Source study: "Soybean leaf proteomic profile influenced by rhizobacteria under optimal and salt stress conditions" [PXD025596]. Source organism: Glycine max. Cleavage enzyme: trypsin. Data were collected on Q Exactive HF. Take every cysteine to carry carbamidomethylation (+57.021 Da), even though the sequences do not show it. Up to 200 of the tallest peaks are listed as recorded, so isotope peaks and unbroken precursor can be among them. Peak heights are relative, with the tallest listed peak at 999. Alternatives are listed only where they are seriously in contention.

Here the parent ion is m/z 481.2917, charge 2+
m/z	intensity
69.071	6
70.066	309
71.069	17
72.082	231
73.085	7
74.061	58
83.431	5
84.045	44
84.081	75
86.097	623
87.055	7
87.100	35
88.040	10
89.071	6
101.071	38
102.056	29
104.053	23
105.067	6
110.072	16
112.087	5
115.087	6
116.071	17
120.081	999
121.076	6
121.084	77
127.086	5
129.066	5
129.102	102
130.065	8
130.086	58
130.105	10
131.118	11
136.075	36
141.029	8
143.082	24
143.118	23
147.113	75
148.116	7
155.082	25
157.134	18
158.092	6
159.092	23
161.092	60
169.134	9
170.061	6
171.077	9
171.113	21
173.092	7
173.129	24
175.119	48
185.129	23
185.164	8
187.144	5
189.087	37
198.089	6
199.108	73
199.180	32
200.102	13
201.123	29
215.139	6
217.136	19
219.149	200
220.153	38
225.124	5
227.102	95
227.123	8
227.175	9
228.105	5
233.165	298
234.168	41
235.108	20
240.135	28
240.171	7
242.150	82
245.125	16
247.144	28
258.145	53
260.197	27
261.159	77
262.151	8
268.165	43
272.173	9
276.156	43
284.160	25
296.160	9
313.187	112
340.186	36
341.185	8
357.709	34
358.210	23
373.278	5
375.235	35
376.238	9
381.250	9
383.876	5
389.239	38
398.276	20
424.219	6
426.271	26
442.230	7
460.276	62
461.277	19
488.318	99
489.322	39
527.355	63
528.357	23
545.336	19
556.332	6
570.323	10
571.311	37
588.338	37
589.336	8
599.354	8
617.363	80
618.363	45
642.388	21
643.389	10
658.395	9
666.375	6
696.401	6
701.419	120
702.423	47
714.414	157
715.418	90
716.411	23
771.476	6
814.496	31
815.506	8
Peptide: FLLQAIEK
Confidence in the match: confident
Mods: none; Formula: C46H76N10O12; Theoretical neutral mass: 960.5644 Da; Error: +4.6 ppm; Cleavages seen: 7 of 7; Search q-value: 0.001; Neutral mass: 960.569 Da
Ion assignments: y(1) (147.113), y(2) (276.156), y(3) (389.239), y(4) (460.276), y(5) (588.338), y(6) (701.419), y(7) (814.496), b(2) (261.159), y(1)-H2O (129.102), y(1)-NH3 (130.086), y(2)-H2O (258.145), y(5)-H2O (570.323), y(5)-NH3 (571.311), a(2) (233.165), AI-CO internal (157.134), AI internal (185.129), LL-CO internal (199.180), QA internal (200.102), LL internal (227.175), LQ internal (242.150), LQA internal (313.187), LLQA internal (426.271), QAIE internal (442.230), imm E-H2O (84.045), imm K-NH3 (84.081), imm L/I (86.097), imm Q (101.071), imm E (102.056), imm F (120.081), imm L/I isotope (87.100), imm F isotope (121.084), y(1)-H2O isotope (130.105), y(1) isotope (148.116), a(2) isotope (234.168), y(4) isotope (461.277), y(5) isotope (589.336), y(6) isotope (702.423), y(7) isotope (815.506)